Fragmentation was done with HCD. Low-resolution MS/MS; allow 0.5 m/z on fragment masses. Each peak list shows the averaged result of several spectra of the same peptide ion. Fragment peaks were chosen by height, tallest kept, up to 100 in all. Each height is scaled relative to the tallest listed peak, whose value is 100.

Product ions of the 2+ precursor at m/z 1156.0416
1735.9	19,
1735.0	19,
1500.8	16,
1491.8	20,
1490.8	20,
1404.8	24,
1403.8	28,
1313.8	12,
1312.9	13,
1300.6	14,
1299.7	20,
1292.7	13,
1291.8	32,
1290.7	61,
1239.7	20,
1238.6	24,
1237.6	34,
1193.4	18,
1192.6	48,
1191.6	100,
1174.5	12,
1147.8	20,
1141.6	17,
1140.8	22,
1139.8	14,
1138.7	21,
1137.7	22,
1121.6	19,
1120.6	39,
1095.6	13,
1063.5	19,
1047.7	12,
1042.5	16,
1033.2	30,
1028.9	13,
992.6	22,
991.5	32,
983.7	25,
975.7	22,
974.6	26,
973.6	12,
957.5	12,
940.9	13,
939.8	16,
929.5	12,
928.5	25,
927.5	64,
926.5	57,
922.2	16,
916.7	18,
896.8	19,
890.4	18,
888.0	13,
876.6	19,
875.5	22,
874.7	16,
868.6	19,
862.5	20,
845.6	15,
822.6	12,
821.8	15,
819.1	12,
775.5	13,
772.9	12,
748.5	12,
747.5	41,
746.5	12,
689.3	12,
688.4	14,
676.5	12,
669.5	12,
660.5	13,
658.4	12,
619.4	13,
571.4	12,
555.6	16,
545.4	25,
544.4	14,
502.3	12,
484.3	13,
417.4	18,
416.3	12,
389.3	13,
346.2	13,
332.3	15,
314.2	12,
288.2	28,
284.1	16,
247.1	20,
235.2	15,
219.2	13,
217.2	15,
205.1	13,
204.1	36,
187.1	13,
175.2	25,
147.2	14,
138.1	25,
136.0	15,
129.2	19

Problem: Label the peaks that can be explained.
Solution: 147.2 = y1; 416.3 = y3; 545.4 = y4; 660.5 = y5; 747.5 = y6; 862.5 = y7; 991.5 = y8; 1191.6 = y10; 1290.7 = y11; 1403.8 = y12; 1490.8 = y13; 1735.0 = y15; 983.7 = y18++; 1033.2 = y19++; 247.1 = b2; 346.2 = b3; 129.2 = y1-H2O; 502.3 = b5-H2O; 890.4 = b9-H2O; 219.2 = a2; 974.6 = y8-NH3 or y18-H2O++; 1120.6 = y9 or b11; 748.5 = y6 isotope; 992.6 = y8 isotope; 1192.6 = y10 isotope; 1291.8 = y11 isotope; 1404.8 = y12 isotope; 1491.8 = y13 isotope; 1735.9 = y15 isotope

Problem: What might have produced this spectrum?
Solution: MDVSSGPFSLVAEEDSDELRK
Confidence: 0.99

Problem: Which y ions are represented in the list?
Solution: y1, y3, y4, y5, y6, y7, y8, y10, y11, y12, y13, y15, y18 and y19.

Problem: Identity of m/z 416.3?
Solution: m/z 416.3: y3, the last 3 residues (LRK), charge 1+.

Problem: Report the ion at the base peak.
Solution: m/z 1191.6 = y10; the last 10 residues (AEEDSDELRK), charge 1+.

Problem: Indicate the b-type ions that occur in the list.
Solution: b2 and b3.